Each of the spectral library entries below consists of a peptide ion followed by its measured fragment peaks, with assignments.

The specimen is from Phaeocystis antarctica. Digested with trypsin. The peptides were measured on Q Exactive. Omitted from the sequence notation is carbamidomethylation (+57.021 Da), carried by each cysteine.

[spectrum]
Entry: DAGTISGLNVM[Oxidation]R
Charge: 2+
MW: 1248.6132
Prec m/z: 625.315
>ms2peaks
87.056 Th, 4 (imm. N)
92.014 Th, 3
101.071 Th, 7
102.055 Th, 3
113.071 Th, 13
115.087 Th, 4
120.081 Th, 10
129.102 Th, 22
130.086 Th, 4
131.081 Th, 11
136.066 Th, 3
136.076 Th, 52
138.056 Th, 3
141.065 Th, 9
143.082 Th, 3
143.117 Th, 3
147.112 Th, 9
155.081 Th, 4
158.092 Th, 4 (y1-17)
159.076 Th, 56 (a2)
169.097 Th, 7
169.133 Th, 8
173.128 Th, 3 (internal IS-28)
175.119 Th, 30 (y1)
187.071 Th, 55 (b2)
187.144 Th, 14 (internal TI-28)
197.128 Th, 4 (internal TI-18)
201.123 Th, 7 (internal IS)
212.103 Th, 12 (internal AGT-18)
215.139 Th, 4 (internal TI)
226.155 Th, 10
230.113 Th, 7 (internal AGT)
240.097 Th, 4
244.092 Th, 34 (b3)
254.149 Th, 8
258.108 Th, 3
281.124 Th, 3
299.135 Th, 17
300.119 Th, 4
309.119 Th, 8
317.145 Th, 8 (a4)
322.155 Th, 3 (y2)
327.129 Th, 66 (b4-18)
327.167 Th, 4
345.140 Th, 34 (b4)
394.207 Th, 3
412.220 Th, 12
418.202 Th, 7
421.224 Th, 3 (y3)
440.211 Th, 11 (b5-18)
454.237 Th, 3
471.265 Th, 12 (y4-64)
535.263 Th, 14 (y4)
576.273 Th, 4
584.351 Th, 4 (y5-64)
641.373 Th, 33 (y6-64)
705.368 Th, 27 (y6)
728.404 Th, 100 (y7-64)
792.401 Th, 74 (y7)
841.487 Th, 32 (y8-64)
905.490 Th, 22 (y8)
906.477 Th, 8
999.546 Th, 3
1000.563 Th, 3
Match probability: 99%